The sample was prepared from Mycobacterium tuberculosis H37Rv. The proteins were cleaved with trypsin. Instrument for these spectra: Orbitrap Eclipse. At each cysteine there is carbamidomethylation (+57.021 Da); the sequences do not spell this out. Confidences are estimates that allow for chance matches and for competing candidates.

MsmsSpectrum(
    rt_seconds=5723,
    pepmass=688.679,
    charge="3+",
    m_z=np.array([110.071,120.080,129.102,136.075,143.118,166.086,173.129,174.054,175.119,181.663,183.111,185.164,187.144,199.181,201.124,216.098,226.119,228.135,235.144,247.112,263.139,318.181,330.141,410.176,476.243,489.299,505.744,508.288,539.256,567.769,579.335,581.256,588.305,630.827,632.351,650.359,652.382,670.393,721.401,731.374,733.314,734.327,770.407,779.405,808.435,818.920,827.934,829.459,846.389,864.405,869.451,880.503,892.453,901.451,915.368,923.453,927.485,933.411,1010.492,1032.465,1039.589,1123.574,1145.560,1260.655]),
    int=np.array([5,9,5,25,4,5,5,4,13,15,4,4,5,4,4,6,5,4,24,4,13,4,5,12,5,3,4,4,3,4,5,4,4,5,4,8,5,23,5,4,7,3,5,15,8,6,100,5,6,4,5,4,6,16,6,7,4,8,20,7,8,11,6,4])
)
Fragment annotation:
ion	m/z
y1	175.119
y4	508.288
y6	650.359
y7	721.401
y8	808.435
y9	923.453
y10	1010.492
y10^2	505.744
y11	1123.574
y12^2	630.827
y15^2	779.405
y16^2	827.934
y17^2	901.451
b2	263.139
b3	410.176
y6-18	632.351
y15-18^2	770.407
y16-18^2	818.920
y17-64^2	869.451
y17-18^2	892.453
a2	235.144
int. SL-28	173.129
int. SL-18	183.111
int. SL	201.124
int. VM(+15.99)	247.112
imm. H	110.071
imm. F	120.080
imm. Y	136.075
Possible peptides:
  YVM(+15.99)PPSLHLSDSAAASVFR	0.99
Mods: oxidation on M3; Explained intensity: 63%; Bond coverage: 12 of 18; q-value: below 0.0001; Protein match: Transcriptional regulator Rv0485 (Rv0485, P9WKV1); Residues: 26-44; Precursor neutral mass: 2063.015 Da; Residues whose order the peaks leave open: Y1-V2, P5-L7, S16-F18